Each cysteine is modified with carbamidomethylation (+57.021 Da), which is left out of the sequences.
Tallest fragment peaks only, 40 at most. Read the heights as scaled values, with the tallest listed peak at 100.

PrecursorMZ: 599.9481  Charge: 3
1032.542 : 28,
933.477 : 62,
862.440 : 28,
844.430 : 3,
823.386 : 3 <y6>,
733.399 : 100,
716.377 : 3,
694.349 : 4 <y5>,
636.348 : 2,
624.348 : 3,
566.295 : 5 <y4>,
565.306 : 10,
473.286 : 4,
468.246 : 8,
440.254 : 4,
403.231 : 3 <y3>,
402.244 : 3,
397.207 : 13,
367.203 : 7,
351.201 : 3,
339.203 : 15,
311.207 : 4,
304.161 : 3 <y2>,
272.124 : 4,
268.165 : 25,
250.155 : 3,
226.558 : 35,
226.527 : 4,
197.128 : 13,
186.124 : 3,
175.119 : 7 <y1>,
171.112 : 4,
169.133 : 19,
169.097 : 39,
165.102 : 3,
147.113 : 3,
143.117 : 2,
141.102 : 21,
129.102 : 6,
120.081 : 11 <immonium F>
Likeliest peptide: FQKPDETEEQYVER
Conf.: 0.90
Mods: none
Precursor mass error: +0.4 ppm
Explained intensity: 7%
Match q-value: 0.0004
Residues the ladder does not order: F1-E8

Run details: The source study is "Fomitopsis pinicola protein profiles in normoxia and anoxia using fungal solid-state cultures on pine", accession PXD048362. The sample is from Fomitopsis pinicola. Peptides were produced with trypsin as the protease. Instrument: Orbitrap Exploris 480.